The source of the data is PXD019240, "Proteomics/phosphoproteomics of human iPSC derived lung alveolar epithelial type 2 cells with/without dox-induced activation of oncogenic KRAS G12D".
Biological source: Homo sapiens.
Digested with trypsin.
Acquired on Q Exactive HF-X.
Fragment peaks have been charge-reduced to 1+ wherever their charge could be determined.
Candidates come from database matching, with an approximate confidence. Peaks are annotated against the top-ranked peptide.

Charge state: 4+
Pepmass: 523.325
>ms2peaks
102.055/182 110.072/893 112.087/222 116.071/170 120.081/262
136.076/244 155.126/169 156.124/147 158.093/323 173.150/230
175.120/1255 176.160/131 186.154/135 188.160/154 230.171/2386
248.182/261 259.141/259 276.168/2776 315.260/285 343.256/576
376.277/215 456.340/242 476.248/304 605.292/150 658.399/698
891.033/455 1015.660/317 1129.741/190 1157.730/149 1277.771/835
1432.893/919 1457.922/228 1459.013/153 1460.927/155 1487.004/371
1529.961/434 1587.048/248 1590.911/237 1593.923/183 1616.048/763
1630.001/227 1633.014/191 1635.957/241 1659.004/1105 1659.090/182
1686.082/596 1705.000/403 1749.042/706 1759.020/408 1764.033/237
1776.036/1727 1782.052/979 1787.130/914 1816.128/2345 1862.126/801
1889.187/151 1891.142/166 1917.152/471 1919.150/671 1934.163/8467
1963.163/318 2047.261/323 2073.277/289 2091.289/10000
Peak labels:
276.168: y2
230.171: cleaved tag
175.120: y1
1432.893: y8
658.399: b4
1686.082: b9
343.256: b1
158.093: y1-NH3
1015.660: b5
476.248: y4
315.260: a1
259.141: y2-NH3
456.340: b2
112.087: immonium R-NH3
102.055: immonium E
605.292: y5
Shortlist:
1. [+229.1629]-LLSDK[+229.1629]LK[+229.1629]EAETR, confident, 99%
PTMs: a TMT 6/10/11-plex tag on the N-terminus, a TMT 6/10/11-plex tag on K5 and a TMT 6/10/11-plex tag on K7 | Molecular formula: C84[13C]12H167N20[15N]3O27 | Bond coverage: 9 of 11 | Taxon: Homo sapiens | Measured neutral mass: 2089.271 Da